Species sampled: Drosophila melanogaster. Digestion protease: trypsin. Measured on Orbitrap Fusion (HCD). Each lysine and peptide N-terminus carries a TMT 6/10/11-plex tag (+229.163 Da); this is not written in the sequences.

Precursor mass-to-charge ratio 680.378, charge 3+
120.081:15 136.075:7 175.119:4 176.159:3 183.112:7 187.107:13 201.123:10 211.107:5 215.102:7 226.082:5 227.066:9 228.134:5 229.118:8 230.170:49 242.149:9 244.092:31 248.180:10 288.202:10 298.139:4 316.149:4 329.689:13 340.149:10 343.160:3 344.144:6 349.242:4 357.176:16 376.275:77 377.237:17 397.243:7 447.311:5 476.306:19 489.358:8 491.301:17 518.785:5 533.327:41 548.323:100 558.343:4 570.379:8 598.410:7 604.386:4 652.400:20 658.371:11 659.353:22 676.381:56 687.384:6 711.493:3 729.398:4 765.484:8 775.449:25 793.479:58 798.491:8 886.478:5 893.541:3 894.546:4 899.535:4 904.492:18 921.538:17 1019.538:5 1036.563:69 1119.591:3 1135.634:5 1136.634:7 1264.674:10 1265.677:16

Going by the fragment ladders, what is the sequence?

The neutral mass is 2038.112 Da for the 3+ precursor at m/z 680.378.

y series (read from the C-terminus; start 19.018, water plus a proton):
y1 376.275: +357.257 = K(+229.16)
y2 491.301: +115.026 = D
y3 548.323: +57.022 = G
y4 676.381: +128.058 = Q
y5 775.449: +99.068 = V
y6 904.492: +129.043 = E
End of the y ladder to MH+: 1134.63 = an unassigned stretch

b ladder (N-terminus first), start = proton (1.007):
b1 377.237: +376.230 = F with the terminal +229.16
b2 476.306: +99.069 = V
b3 533.327: +57.021 = G
b5 793.479: +260.152 = possibly F + L/I (order not shown)
b6 921.538: +128.059 = Q
b7 1036.563: +115.025 = D
b8 1135.634: +99.071 = V
b9 1264.674: +129.040 = E

The steps fix FVG[gap 260.152]QDVEVQGDK, where a mass stands for residues that they leave open.

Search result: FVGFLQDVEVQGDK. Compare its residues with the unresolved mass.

260.152: FL, 260.152 by calculation
Total: 2038.114 Da calculated, 2038.112 Da from the precursor.

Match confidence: secure
Peak labels: 120.081 is imm. F, 187.107 is int DV-CO, 201.123 is int VE-CO, 211.107 is int VE-H2O, 215.102 is int DV, 228.134 is int VQ, 229.118 is int VE, 230.170 is whole tag, 242.149 is int LQ, 244.092 is int QD, 329.689 is y4-H2O++, 343.160 is int QDV, 344.144 is int DVE, 349.242 is a1+, 357.176 is int LQD, 376.275 is y1+, 377.237 is b1+, 476.306 is b2+, 491.301 is y2+, 533.327 is b3+, 548.323 is y3+, 658.371 is y4-H2O+, 659.353 is y4-NH3+, 676.381 is y4+, 765.484 is a5+, 775.449 is y5+, 793.479 is b5+, 886.478 is y6-H2O+, 893.541 is a6+, 904.492 is y6+, 921.538 is b6+, 1019.538 is b7-NH3+, 1036.563 is b7+, 1135.634 is b8+, 1136.634 is b8+ iso1, 1264.674 is b9+, 1265.677 is b9+ iso1